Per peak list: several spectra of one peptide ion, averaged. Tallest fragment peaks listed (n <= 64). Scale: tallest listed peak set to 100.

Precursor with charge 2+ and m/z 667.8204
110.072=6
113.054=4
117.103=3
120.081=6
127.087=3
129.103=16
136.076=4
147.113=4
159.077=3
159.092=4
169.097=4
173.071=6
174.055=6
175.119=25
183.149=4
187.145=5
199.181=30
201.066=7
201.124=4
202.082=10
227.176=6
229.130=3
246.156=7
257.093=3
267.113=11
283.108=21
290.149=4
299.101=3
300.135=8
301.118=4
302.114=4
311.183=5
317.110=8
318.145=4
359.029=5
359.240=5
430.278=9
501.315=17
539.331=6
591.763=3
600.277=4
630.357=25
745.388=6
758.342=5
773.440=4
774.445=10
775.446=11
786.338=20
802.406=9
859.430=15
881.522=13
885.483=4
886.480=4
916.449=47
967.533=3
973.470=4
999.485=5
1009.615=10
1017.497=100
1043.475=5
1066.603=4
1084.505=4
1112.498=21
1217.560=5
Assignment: VW(+31.99)TGGGDEAALAR (prob. 0.99)
Molecular formula: C56H87N17O21 | Calculated monoisotopic mass: 1333.6262 Da | Protein's organism: Escherichia coli | Order not shown by the fragments: V1-W2
Peak annotations:
110.072=6 [unassigned]
113.054=4 [unassigned]
117.103=3 [unassigned]
120.081=6 [unassigned]
127.087=3 [unassigned]
129.103=16 [unassigned]
136.076=4 [unassigned]
147.113=4 [unassigned]
159.077=3 [internal-TG]
159.092=4 [imm W]
169.097=4 [unassigned]
173.071=6 [unassigned]
174.055=6 [unassigned]
175.119=25 [y1]
183.149=4 [unassigned]
187.145=5 [unassigned]
199.181=30 [unassigned]
201.066=7 [unassigned]
201.124=4 [unassigned]
202.082=10 [unassigned]
227.176=6 [unassigned]
229.130=3 [y2-NH3]
246.156=7 [y2]
257.093=3 [unassigned]
267.113=11 [unassigned]
283.108=21 [unassigned]
290.149=4 [a2]
299.101=3 [unassigned]
300.135=8 [b2-H2O]
301.118=4 [unassigned]
302.114=4 [unassigned]
311.183=5 [unassigned]
317.110=8 [unassigned]
318.145=4 [b2]
359.029=5 [unassigned]
359.240=5 [y3]
430.278=9 [y4]
501.315=17 [y5]
539.331=6 [unassigned]
591.763=3 [unassigned]
600.277=4 [unassigned]
630.357=25 [y6]
745.388=6 [y7]
758.342=5 [unassigned]
773.440=4 [unassigned]
774.445=10 [unassigned]
775.446=11 [unassigned]
786.338=20 [unassigned]
802.406=9 [y8]
859.430=15 [y9]
881.522=13 [unassigned]
885.483=4 [unassigned]
886.480=4 [unassigned]
916.449=47 [y10]
967.533=3 [unassigned]
973.470=4 [unassigned]
999.485=5 [y11-H2O]
1009.615=10 [unassigned]
1017.497=100 [y11]
1043.475=5 [unassigned]
1066.603=4 [unassigned]
1084.505=4 [unassigned]
1112.498=21 [unassigned]
1217.560=5 [y12-H2O]

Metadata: The sample analysed here came from Escherichia coli. The technique used to fragment the peptides was HCD.